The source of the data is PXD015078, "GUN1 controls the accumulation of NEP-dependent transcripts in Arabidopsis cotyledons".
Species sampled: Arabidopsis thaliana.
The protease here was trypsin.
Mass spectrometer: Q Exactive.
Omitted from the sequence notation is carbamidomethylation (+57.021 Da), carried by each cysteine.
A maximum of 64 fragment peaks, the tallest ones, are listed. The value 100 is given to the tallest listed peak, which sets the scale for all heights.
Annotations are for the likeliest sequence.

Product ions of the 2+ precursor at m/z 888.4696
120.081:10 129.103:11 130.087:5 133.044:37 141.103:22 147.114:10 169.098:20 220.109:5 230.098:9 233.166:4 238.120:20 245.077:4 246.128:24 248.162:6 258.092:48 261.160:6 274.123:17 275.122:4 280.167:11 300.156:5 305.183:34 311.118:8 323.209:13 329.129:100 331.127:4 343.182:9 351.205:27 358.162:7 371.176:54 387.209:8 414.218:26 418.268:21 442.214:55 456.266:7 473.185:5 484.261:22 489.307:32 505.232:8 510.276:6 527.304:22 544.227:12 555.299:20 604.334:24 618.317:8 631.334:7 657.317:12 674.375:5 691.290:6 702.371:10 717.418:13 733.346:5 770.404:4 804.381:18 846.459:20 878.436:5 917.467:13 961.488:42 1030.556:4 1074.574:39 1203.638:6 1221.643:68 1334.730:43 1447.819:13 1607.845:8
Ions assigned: {"120.081": "immonium F", "129.103": "y1-H2O", "130.087": "y1-NH3", "133.044": "immonium C(cam)", "141.103": "a2", "147.114": "y1", "169.098": "b2", "230.098": "int(PC-CO)", "233.166": "int(IF-CO)", "245.077": "int(DE)", "246.128": "int(CI-CO)", "248.162": "y2", "258.092": "int(PC)", "261.160": "int(IF)", "274.123": "int(CI)", "300.156": "int(IDA)", "305.183": "y3", "311.118": "b3-H2O", "329.129": "b3", "358.162": "int(IDE)", "371.176": "int(PCI)", "387.209": "int(CII)", "414.218": "a4", "418.268": "y4", "442.214": "b4", "484.261": "int(PCII)", "489.307": "y5", "505.232": "int(FIDE)", "527.304": "a5", "555.299": "b5", "604.334": "y6", "631.334": "int(PCIIF)", "674.375": "a6", "702.371": "b6", "717.418": "y7", "846.459": "y8", "961.488": "y9", "1074.574": "y10", "1203.638": "y11-H2O", "1221.643": "y11", "1334.730": "y12", "1447.819": "y13", "1607.845": "y14"}
Sequence: APCIIFIDEIDAIGTK (99%)
Molecular formula: C80H130N18O25S | Monoisotopic mass: 1774.9175 Da | Error: +4.0 ppm | Explained intensity: 83% | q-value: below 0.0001 | Observed mass: 1774.925 Da | Residues whose order the peaks leave open: A1-P2